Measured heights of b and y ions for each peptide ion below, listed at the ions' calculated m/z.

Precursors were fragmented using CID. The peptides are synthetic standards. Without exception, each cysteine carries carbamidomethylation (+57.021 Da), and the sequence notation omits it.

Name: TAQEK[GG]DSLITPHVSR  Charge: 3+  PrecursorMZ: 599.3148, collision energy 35
#1 696.38 ... 1.00 = y6
#2 298.17 ... 0.64 = y5^2
#3 748.40 ... 0.61 = y12^2
#4 249.64 ... 0.38 = y4^2
#5 348.69 ... 0.38 = y6^2
#6 683.88 ... 0.38 = y11^2
#7 562.81 ... 0.36 = y10^2
#8 987.47 ... 0.32 = b8
#9 809.46 ... 0.31 = y7
#10 498.28 ... 0.30 = y4
#11 595.33 ... 0.30 = y5
#12 812.43 ... 0.27 = y13^2
#13 505.29 ... 0.24 = y9^2
#14 361.22 ... 0.22 = y3
#15 405.24 ... 0.16 = y7^2
#16 550.78 ... 0.16 = b9^2
#17 1100.56 ... 0.16 = b9
#18 787.36 ... 0.15 = b6
#19 672.33 ... 0.13 = b5
#20 494.24 ... 0.12 = b8^2
#21 262.15 ... 0.11 = y2
#22 430.19 ... 0.11 = b4
#23 1201.61 ... 0.10 = b10
#24 718.36 ... 0.09 = b12^2
#25 301.15 ... 0.07 = b3
#26 461.78 ... 0.07 = y8^2
#27 811.41 ... 0.07 = b14^2
#28 847.94 ... 0.06 = y14^2
#29 173.09 ... 0.05 = b2
#30 175.12 ... 0.05 = y1
#31 767.90 ... 0.05 = b13^2
#32 874.39 ... 0.05 = b7
#33 437.70 ... 0.04 = b7^2
#34 922.55 ... 0.04 = y8
#35 394.18 ... 0.03 = b6^2
#36 1009.58 ... 0.03 = y9
#37 1124.61 ... 0.03 = y10
#38 649.83 ... 0.02 = b11^2
#39 336.67 ... 0.01 = b5^2

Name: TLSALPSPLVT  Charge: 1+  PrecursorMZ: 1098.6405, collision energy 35
#1 613.36 ... 1.00 = y6
#2 979.58 ... 0.94 = b10
#3 880.51 ... 0.17 = b9
#4 726.44 ... 0.14 = y7
#5 429.27 ... 0.12 = y4
#6 670.38 ... 0.10 = b7
#7 884.51 ... 0.10 = y9
#8 797.48 ... 0.05 = y8
#9 486.29 ... 0.03 = b5
#10 767.43 ... 0.03 = b8
#11 583.34 ... 0.02 = b6
#12 997.59 ... 0.01 = y10

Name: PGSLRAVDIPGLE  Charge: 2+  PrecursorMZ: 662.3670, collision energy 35
#1 909.52 ... 1.00 = b9
#2 415.22 ... 0.67 = y4
#3 532.30 ... 0.32 = b11^2
#4 588.84 ... 0.23 = b12^2
#5 796.43 ... 0.19 = b8
#6 528.30 ... 0.11 = y5
#7 681.40 ... 0.08 = b7
#8 1063.59 ... 0.05 = b11
#9 261.14 ... 0.04 = y2
#10 503.79 ... 0.03 = b10^2
#11 511.30 ... 0.02 = b5
#12 1176.67 ... 0.02 = b12
#13 318.17 ... 0.01 = y3
#14 398.72 ... 0.01 = b8^2
#15 455.26 ... 0.01 = b9^2
#16 582.34 ... 0.01 = b6

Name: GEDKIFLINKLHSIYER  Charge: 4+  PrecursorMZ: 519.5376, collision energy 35
#1 580.31 ... 1.00 = y4
#2 630.36 ... 0.93 = y15^3
#3 636.86 ... 0.79 = y10^2
#4 803.43 ... 0.48 = b7
#5 467.22 ... 0.41 = y3
#6 690.35 ... 0.33 = b6
#7 804.40 ... 0.33 = y6
#8 693.40 ... 0.32 = y11^2
#9 667.34 ... 0.27 = y5
#10 704.90 ... 0.26 = b12^2
#11 592.02 ... 0.23 = y14^3
#12 511.62 ... 0.19 = y12^3
#13 424.91 ... 0.16 = y10^3
#14 462.60 ... 0.15 = y11^3
#15 470.27 ... 0.15 = b12^3
#16 543.28 ... 0.15 = b5
#17 459.25 ... 0.14 = y7^2
#18 766.93 ... 0.12 = y12^2
#19 804.96 ... 0.11 = b14^2
#20 917.48 ... 0.10 = y7
#21 402.70 ... 0.09 = y6^2
#22 499.28 ... 0.09 = b13^3
#23 673.37 ... 0.07 = y16^3
#24 187.07 ... 0.06 = b2
#25 549.32 ... 0.06 = y13^3
#26 634.34 ... 0.06 = b16^3
#27 748.42 ... 0.06 = b13^2
#28 823.47 ... 0.06 = y13^2
#29 916.51 ... 0.06 = b8
#30 175.12 ... 0.05 = y1
#31 387.21 ... 0.05 = y9^3
#32 458.76 ... 0.05 = b8^2
#33 523.29 ... 0.04 = y8^2
#34 304.16 ... 0.03 = y2
#35 334.17 ... 0.03 = y5^2
#36 430.19 ... 0.03 = b4
#37 536.98 ... 0.03 = b14^3
#38 636.37 ... 0.03 = b11^2
#39 302.10 ... 0.02 = b3
#40 345.68 ... 0.02 = b6^2

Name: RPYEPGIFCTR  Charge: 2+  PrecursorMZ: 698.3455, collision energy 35
#1 850.42 ... 1.00 = y7
#2 546.27 ... 0.57 = b4
#3 1239.58 ... 0.45 = y10
#4 813.43 ... 0.23 = b7
#5 960.49 ... 0.17 = b8
#6 979.47 ... 0.17 = y8
#7 1142.53 ... 0.11 = y9
#8 1221.57 ... 0.09 = b10
#9 620.29 ... 0.07 = y10^2
#10 254.16 ... 0.06 = b2
#11 417.22 ... 0.06 = b3
#12 583.27 ... 0.06 = y4
#13 1120.52 ... 0.06 = b9
#14 436.20 ... 0.04 = y3
#15 480.75 ... 0.04 = b8^2
#16 425.72 ... 0.03 = y7^2
#17 611.29 ... 0.03 = b10^2
#18 753.37 ... 0.03 = y6
#19 276.17 ... 0.02 = y2
#20 350.67 ... 0.02 = b6^2
#21 407.22 ... 0.02 = b7^2
#22 560.77 ... 0.02 = b9^2
#23 490.24 ... 0.01 = y8^2
#24 571.77 ... 0.01 = y9^2

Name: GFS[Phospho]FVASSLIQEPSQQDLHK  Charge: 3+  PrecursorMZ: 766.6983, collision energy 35
#1 840.93 ... 1.00 = y15^2
#2 805.41 ... 0.18 = y14^2
#3 964.00 ... 0.16 = y17^2
#4 890.47 ... 0.15 = y16^2
#5 718.38 ... 0.12 = y12^2
#6 661.84 ... 0.09 = y11^2
#7 952.48 ... 0.08 = y8
#8 1047.50 ... 0.06 = y18^2
#9 618.23 ... 0.05 = b5
#10 476.75 ... 0.04 = y8^2
#11 605.30 ... 0.04 = y10^2
#12 372.10 ... 0.02 = b3
#13 541.27 ... 0.02 = y9^2
#14 640.34 ... 0.02 = y5
#15 689.27 ... 0.02 = b6
#16 1081.53 ... 0.02 = y9
#17 397.26 ... 0.01 = y3
#18 519.16 ... 0.01 = b4
#19 863.33 ... 0.01 = b8
#20 1076.49 ... 0.01 = b19^2
#21 1209.59 ... 0.01 = y10

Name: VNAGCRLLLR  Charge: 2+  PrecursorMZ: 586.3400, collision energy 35
#1 997.56 ... 1.00 = b9
#2 884.48 ... 0.35 = b8
#3 514.37 ... 0.30 = y4
#4 479.78 ... 0.27 = y8^2
#5 175.12 ... 0.19 = y1
#6 658.31 ... 0.17 = b6
#7 536.81 ... 0.16 = y9^2
#8 214.12 ... 0.15 = b2
#9 401.29 ... 0.14 = y3
#10 288.20 ... 0.10 = y2
#11 771.39 ... 0.09 = b7
#12 444.27 ... 0.07 = y7^2
#13 285.16 ... 0.06 = b3
#14 342.18 ... 0.06 = b4
#15 502.21 ... 0.05 = b5
#16 499.28 ... 0.04 = b9^2
#17 335.74 ... 0.03 = y5^2
#18 386.20 ... 0.03 = b7^2
#19 415.76 ... 0.03 = y6^2
#20 442.74 ... 0.03 = b8^2
#21 670.47 ... 0.02 = y5
#22 887.52 ... 0.02 = y7
#23 958.56 ... 0.02 = y8
#24 329.66 ... 0.01 = b6^2

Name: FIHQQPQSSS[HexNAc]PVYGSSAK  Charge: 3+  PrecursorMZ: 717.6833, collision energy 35
#1 808.42 ... 1.00 = y8
#2 404.71 ... 0.49 = y8^2
#3 966.48 ... 0.42 = b8
#4 654.34 ... 0.35 = b5
#5 612.30 ... 0.26 = y6
#6 749.36 ... 0.26 = y13^2
#7 483.74 ... 0.22 = b8^2
#8 711.37 ... 0.22 = y7
#9 440.23 ... 0.21 = b7^2
#10 527.26 ... 0.17 = b9^2
#11 1053.51 ... 0.10 = b9
#12 593.29 ... 0.07 = y10^2
#13 813.39 ... 0.07 = y14^2
#14 879.45 ... 0.06 = b7
#15 449.24 ... 0.05 = y5
#16 526.28 ... 0.05 = b4
#17 967.45 ... 0.05 = b16^2
#18 700.83 ... 0.04 = y12^2
#19 751.39 ... 0.04 = b6
#20 1098.53 ... 0.04 = y9
#21 636.80 ... 0.03 = y11^2
#22 877.42 ... 0.03 = y15^2
#23 880.42 ... 0.03 = b14^2
#24 1185.56 ... 0.03 = y10
#25 1272.60 ... 0.03 = y11
#26 1343.62 ... 0.03 = b10
#27 392.21 ... 0.02 = y4
#28 398.22 ... 0.02 = b3
#29 945.95 ... 0.02 = y16^2

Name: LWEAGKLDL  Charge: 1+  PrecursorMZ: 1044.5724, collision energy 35
#1 913.48 ... 1.00 = b8
#2 798.45 ... 0.99 = b7
#3 685.37 ... 0.26 = b6
#4 616.37 ... 0.23 = y6
#5 745.41 ... 0.15 = y7
#6 545.33 ... 0.13 = y5
#7 557.27 ... 0.13 = b5
#8 931.49 ... 0.12 = y8
#9 500.25 ... 0.09 = b4
#10 429.21 ... 0.06 = b3
#11 488.31 ... 0.06 = y4
#12 300.17 ... 0.04 = b2

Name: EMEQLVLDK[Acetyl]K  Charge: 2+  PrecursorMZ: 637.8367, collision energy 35
#1 545.33 ... 1.00 = y4
#2 432.25 ... 0.56 = y3
#3 644.40 ... 0.31 = y5
#4 757.48 ... 0.22 = y6
#5 317.22 ... 0.21 = y2
#6 730.34 ... 0.18 = b6
#7 843.43 ... 0.17 = b7
#8 885.54 ... 0.11 = y7
#9 1128.56 ... 0.11 = b9
#10 631.28 ... 0.09 = b5
#11 507.80 ... 0.07 = y8^2
#12 573.32 ... 0.07 = y9^2
#13 958.46 ... 0.07 = b8
#14 1014.58 ... 0.05 = y8
#15 390.13 ... 0.04 = b3
#16 443.27 ... 0.04 = y7^2
#17 564.78 ... 0.04 = b9^2
#18 261.09 ... 0.02 = b2
#19 518.19 ... 0.02 = b4
#20 1145.62 ... 0.01 = y9

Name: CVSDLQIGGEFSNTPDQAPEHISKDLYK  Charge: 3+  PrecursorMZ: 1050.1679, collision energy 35
#1 1167.06 ... 1.00 = y21^2
#2 1445.20 ... 0.62 = y26^2
#3 1223.60 ... 0.58 = y22^2
#4 1138.55 ... 0.24 = y20^2
#5 1287.63 ... 0.21 = y23^2
#6 1344.17 ... 0.21 = y24^2
#7 820.92 ... 0.15 = y14^2
#8 971.98 ... 0.13 = y17^2
#9 1401.68 ... 0.12 = y25^2
#10 816.39 ... 0.09 = b7
#11 871.44 ... 0.07 = y15^2
#12 928.46 ... 0.06 = y16^2
#13 1110.03 ... 0.06 = y19^2
#14 1229.65 ... 0.06 = y10
#15 615.33 ... 0.05 = y10^2
#16 703.31 ... 0.05 = b6
#17 714.88 ... 0.05 = y12^2
#18 1428.75 ... 0.05 = y12
#19 575.25 ... 0.04 = b5
#20 753.41 ... 0.04 = y6
#21 866.50 ... 0.04 = y7
#22 1363.62 ... 0.04 = b25^2
#23 1501.70 ... 0.04 = b27^2
#24 423.26 ... 0.03 = y3
#25 873.41 ... 0.03 = b8
#26 1003.56 ... 0.03 = y8
#27 1132.60 ... 0.03 = y9
#28 1206.55 ... 0.03 = b11
#29 462.17 ... 0.02 = b4
#30 650.85 ... 0.02 = y11^2
#31 772.39 ... 0.02 = y13^2
#32 930.43 ... 0.02 = b9
#33 1198.54 ... 0.02 = b22^2
#34 1407.62 ... 0.02 = b13
#35 1420.16 ... 0.02 = b26^2
#36 1494.73 ... 0.02 = y27^2
#37 1508.67 ... 0.02 = b14
#38 1640.83 ... 0.02 = y14
#39 1720.75 ... 0.02 = b16
#40 566.80 ... 0.01 = y9^2
#41 1059.48 ... 0.01 = b10
#42 1142.00 ... 0.01 = b21^2
#43 1293.58 ... 0.01 = b12
#44 1300.69 ... 0.01 = y11
#45 1306.11 ... 0.01 = b24^2

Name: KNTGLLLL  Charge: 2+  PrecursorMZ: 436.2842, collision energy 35
#1 740.47 ... 1.00 = b7
#2 370.74 ... 0.68 = b7^2
#3 627.38 ... 0.47 = b6
#4 245.19 ... 0.26 = y2
#5 358.27 ... 0.26 = y3
#6 514.30 ... 0.26 = b5
#7 132.10 ... 0.18 = y1
#8 344.19 ... 0.03 = b3
#9 629.42 ... 0.03 = y6
#10 243.15 ... 0.02 = b2
#11 314.19 ... 0.02 = b6^2
#12 401.21 ... 0.02 = b4
#13 528.38 ... 0.02 = y5
#14 471.35 ... 0.01 = y4

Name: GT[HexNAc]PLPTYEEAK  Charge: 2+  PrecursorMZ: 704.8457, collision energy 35
#1 524.27 ... 1.00 = y9^2
#2 1047.54 ... 0.35 = y9
#3 837.40 ... 0.29 = y7
#4 362.16 ... 0.07 = b2
#5 676.34 ... 0.03 = y10^2
#6 572.29 ... 0.01 = b4

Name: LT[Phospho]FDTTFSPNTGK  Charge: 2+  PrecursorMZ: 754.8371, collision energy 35
#1 603.31 ... 1.00 = y6
#2 516.28 ... 0.61 = y5
#3 851.43 ... 0.36 = y8
#4 698.30 ... 0.20 = y12^2
#5 952.47 ... 0.16 = y9
#6 1067.50 ... 0.16 = y10
#7 607.79 ... 0.14 = y11^2
#8 557.20 ... 0.13 = b4
#9 993.40 ... 0.12 = b8
#10 906.36 ... 0.11 = b7
#11 1214.57 ... 0.11 = y11
#12 295.11 ... 0.07 = b2
#13 658.25 ... 0.07 = b5
#14 1305.54 ... 0.06 = b11
#15 305.18 ... 0.05 = y3
#16 419.22 ... 0.05 = y4
#17 1090.45 ... 0.05 = b9
#18 442.17 ... 0.03 = b3
#19 1362.56 ... 0.03 = b12
#20 302.16 ... 0.02 = y6^2
#21 375.69 ... 0.02 = y7^2
#22 426.22 ... 0.02 = y8^2
#23 534.25 ... 0.02 = y10^2
#24 759.30 ... 0.02 = b6
#25 1395.58 ... 0.01 = y12